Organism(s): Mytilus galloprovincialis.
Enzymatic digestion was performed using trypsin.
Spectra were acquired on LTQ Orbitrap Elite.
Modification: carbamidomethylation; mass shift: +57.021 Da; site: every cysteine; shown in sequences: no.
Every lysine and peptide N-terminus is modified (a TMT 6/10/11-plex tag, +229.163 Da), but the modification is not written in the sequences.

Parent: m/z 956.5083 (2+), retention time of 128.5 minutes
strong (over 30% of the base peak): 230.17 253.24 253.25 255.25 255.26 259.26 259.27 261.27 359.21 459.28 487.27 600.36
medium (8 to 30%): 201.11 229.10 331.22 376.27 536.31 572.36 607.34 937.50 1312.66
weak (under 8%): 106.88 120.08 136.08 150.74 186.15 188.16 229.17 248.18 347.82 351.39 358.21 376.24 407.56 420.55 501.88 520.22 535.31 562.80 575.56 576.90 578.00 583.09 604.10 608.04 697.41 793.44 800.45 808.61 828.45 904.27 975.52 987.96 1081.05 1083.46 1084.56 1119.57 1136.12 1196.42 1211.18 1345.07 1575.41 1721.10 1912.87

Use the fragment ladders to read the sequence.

The neutral mass is 1911.002 Da for the 2+ precursor at m/z 956.5083.

y series, C-terminal end first, starting from the mass of water plus a proton (19.018):
y1 376.27: +357.25 = K(+229.16)
y2 536.31: +160.04 = C(+57.02)
y3 607.34: +71.03 = A
y5 793.44: +186.10 = possibly S + V (order not shown)
y7 937.50: +144.06 = possibly G + S (order not shown)
y8 1084.56: +147.06 = F
y10 1312.66: +228.10 = possibly D + L/I, or E + V, or M + P, or N + N (order not shown)
Subtracting the last y ion from MH+: 599.35 = an unassigned stretch

b ladder, read from the N-terminal end, beginning with a proton (1.007):
b1 359.21: +358.20 = E with the terminal +229.16
b2 487.27: +128.06 = Q
b3 600.36: +113.09 = L/I
b4 697.41: +97.05 = P
b5 828.45: +131.04 = M
b6 975.52: +147.07 = F
b8 1119.57: +144.05 = possibly G + S (order not shown)

That gives EQLPMF[144.05 Da][186.10 Da]ACK; these steps do not settle the rest. I and L are not distinguished.

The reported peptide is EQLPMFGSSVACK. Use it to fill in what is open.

- GS: calculated 144.053, observed 144.05
- SV: calculated 186.100, observed 186.10
The peptide's calculated mass is 1911.000 Da.

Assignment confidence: confident
Fragment assignments: 120.08 [immonium F]; 230.17 [whole tag]; 331.22 [a1]; 359.21 [b1]; 376.27 [y1]; 459.28 [a2]; 487.27 [b2]; 520.22 [internal PMFGS]; 536.31 [y2]; 572.36 [a3]; 600.36 [b3]; 607.34 [y3]; 697.41 [b4]; 793.44 [y5]; 800.45 [a5]; 828.45 [b5]; 937.50 [y7]; 975.52 [b6]; 1084.56 [y8]; 1119.57 [b8]; 1312.66 [y10]